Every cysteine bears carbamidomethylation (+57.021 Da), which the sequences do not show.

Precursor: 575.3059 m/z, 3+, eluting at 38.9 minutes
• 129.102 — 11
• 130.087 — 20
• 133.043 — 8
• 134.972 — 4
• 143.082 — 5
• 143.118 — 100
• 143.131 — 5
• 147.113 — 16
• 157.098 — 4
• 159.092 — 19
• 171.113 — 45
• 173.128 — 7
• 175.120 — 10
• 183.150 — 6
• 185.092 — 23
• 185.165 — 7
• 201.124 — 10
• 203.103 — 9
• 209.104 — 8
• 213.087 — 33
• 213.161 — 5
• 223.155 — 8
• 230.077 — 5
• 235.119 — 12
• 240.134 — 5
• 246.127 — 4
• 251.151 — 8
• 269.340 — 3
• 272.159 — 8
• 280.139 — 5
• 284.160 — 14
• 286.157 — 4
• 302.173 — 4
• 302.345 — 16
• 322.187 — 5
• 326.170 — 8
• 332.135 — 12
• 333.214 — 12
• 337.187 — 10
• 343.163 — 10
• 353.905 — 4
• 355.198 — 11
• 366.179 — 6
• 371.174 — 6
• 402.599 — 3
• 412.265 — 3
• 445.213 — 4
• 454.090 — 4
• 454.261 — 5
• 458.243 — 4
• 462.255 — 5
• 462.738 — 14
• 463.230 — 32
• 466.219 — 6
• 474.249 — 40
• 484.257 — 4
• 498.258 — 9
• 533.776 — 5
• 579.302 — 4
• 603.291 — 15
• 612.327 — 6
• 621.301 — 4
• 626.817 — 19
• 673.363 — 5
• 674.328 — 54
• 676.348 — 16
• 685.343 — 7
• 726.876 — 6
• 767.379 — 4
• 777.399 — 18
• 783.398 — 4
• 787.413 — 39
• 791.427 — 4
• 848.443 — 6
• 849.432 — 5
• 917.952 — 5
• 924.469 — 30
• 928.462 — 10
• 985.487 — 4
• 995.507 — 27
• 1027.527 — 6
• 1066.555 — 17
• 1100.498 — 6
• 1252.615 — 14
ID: AVTTVWAAHIAEPAMR (0.99)
PTMs: none; Formula: C77H122N22O21S; Calculated mass: 1722.8876 Da; Mass error: +4.8 ppm; Matched intensity: 63%; Neutral mass: 1722.896 Da
Ion assignments: 143.082 is internal AA; 143.118 is a2; 159.092 is imm. W; 171.113 is b2; 173.128 is internal VT-CO; 175.120 is y1; 185.092 is internal TT-H2O; 201.124 is internal VT; 203.103 is internal TT; 209.104 is internal AH; 223.155 is internal HI-CO; 251.151 is internal HI; 272.159 is b3; 280.139 is internal AAH; 284.160 is internal VTT-H2O; 286.157 is internal VW; 302.173 is internal VTT; 322.187 is internal AHI; 355.198 is b4-H2O; 454.261 is b5-H2O; 458.243 is internal TVWA; 462.738 is y8++; 466.219 is internal WAAH; 474.249 is y4; 498.258 is y9++; 533.776 is y10++; 603.291 is y5; 626.817 is y11++; 674.328 is y6; 676.348 is y12++; 726.876 is y13++; 777.399 is y14++; 787.413 is y7; 924.469 is y8; 995.507 is y9; 1066.555 is y10; 1252.615 is y11
Another precursor seems to contribute: HPDIPICIHLDHGDTLESVK, charge 4, m/z 574.79; its peaks: 147.113 is y1; 235.119 is b2; 333.214 is y3; 462.255 is y4; 463.230 is b4; 673.363 is b6

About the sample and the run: This one is from Giardia duodenalis assemblage B. Sample conditions: strain: WBC6; material: trophozoites; genotype: wild type (untransfected); medium: modified TYI-S-33. The proteins underwent trypsin digestion. The mass spectrometer used was Q Exactive HF, with HCD as the fragmentation method.